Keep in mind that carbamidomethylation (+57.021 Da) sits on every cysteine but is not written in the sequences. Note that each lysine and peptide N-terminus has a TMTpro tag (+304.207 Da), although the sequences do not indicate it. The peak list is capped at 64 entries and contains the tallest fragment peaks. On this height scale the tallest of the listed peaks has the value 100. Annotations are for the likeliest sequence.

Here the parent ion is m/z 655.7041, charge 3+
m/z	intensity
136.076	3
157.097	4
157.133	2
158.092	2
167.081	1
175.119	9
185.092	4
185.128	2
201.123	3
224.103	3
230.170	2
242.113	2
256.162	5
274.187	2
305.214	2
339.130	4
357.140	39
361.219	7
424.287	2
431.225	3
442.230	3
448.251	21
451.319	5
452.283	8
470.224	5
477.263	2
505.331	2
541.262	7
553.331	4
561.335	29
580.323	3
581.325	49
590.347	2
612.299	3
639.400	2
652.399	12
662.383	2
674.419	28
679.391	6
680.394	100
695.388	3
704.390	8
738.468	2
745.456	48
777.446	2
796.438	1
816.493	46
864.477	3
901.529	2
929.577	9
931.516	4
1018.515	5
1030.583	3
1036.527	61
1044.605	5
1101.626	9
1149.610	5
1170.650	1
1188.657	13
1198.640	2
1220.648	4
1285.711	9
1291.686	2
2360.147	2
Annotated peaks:
mz,ion
157.097,int(PS-CO)
157.133,int(LA-CO)
158.092,y1-NH3
167.081,int(PS-H2O)
175.119,y1
185.092,int(PS)
185.128,int(LA)
201.123,int(LS)
224.103,int(PSG-H2O)
242.113,int(PSG)
274.187,y2
305.214,tag ion
357.140,int(PSGD)
361.219,y3
424.287,a1
431.225,y4-NH3
448.251,y4
452.283,b1
470.224,int(PSGDL)
541.262,int(PSGDLA)
553.331,a2
561.335,y5
581.325,b2
652.399,a3
662.383,b3-H2O
674.419,y6
680.394,b3
745.456,y7
777.446,b4
816.493,y8
864.477,b5
929.577,y9
1018.515,b7-H2O
1036.527,b7
1044.605,y10
1101.626,y11
1149.610,b8
1170.650,y12-H2O
1188.657,y12
1220.648,b9
1285.711,y13
1291.686,b10
Peptide matches:
1. FEVPSGDLAALLSSVR - 99%
Modified residues: only the fixed ones | Molecular formula: C82[13C]7H146N20[15N]2O27 | Precursor mass error: +0.1 ppm | Backbone bonds with an ion: 15 of 15 | Protein match: Tyrosine 3-monooxygenase (Th, P04177) | Location: 135-150 | Species: Rattus norvegicus

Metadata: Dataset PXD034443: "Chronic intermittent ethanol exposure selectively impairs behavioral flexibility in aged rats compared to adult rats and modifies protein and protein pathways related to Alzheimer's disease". The sample analysed here came from Rattus norvegicus. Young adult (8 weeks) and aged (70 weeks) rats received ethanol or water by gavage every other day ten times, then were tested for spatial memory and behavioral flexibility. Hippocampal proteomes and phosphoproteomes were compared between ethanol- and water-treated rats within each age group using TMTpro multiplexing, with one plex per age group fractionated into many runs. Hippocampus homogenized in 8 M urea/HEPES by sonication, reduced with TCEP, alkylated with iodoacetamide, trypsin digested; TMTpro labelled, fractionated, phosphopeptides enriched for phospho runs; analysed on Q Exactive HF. Experimental condition: material: hippocampus; time: aged (70 weeks old at start); tmt mix: ethanol gavage and water gavage rats; fraction: 11. The enzyme used for digestion was trypsin. The measurements were made on Q Exactive HF.